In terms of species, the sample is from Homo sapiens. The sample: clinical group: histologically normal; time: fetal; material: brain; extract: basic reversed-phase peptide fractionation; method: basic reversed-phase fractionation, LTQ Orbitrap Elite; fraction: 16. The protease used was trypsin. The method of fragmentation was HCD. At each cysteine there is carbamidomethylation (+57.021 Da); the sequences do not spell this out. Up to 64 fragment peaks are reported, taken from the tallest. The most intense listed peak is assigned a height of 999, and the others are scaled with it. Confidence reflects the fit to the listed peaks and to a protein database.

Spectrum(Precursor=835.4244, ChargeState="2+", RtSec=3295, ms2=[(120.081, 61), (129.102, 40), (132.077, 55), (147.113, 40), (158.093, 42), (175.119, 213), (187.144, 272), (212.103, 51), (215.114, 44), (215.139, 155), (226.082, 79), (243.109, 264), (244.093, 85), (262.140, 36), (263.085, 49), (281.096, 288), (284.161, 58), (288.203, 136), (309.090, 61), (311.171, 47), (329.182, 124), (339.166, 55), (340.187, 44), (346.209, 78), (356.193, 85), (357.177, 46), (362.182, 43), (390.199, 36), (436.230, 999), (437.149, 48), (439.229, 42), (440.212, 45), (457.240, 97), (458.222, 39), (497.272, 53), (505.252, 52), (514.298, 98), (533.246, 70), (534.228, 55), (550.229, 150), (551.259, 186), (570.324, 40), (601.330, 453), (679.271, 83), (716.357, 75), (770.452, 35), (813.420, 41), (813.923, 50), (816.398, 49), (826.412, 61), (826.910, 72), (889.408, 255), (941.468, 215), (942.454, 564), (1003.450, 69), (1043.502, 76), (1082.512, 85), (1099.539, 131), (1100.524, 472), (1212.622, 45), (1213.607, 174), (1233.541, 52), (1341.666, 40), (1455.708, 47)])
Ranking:
- TLNQLGTPQ[Deamidated]DSPELR 99%
PTMs: deamidation on Q9
Molecular formula: C70H116N20O27
Calculated monoisotopic mass: 1668.8319 Da
Error: +1.4 ppm
Share of listed intensity explained: 51%
Protein: Syntaxin-7 (STX7, O15400)
Position in protein: 35-49
Order not shown by the fragments: T1-L2, P8-Q9, P12-E13
Ion assignments: y8 942.454, y10 1100.524, y5 601.330, a2 187.144, internal NQ 243.109, y1 175.119, y11 1213.607, b2 215.139, y2 288.203, b3 329.182, y4 514.298, b4 457.240, internal LNQ 356.193, y10-H2O 1082.512, y9 1043.502, y6 716.357, p-NH3++ 826.910, p-H2O++ 826.412, y4-NH3 497.272, y13 1455.708, b3-H2O 311.171, b4-NH3 440.212, internal PEL 340.187, internal NQ-CO 215.114, b4-H2O 439.229, y1-NH3 158.093, y12 1341.666, b5 570.324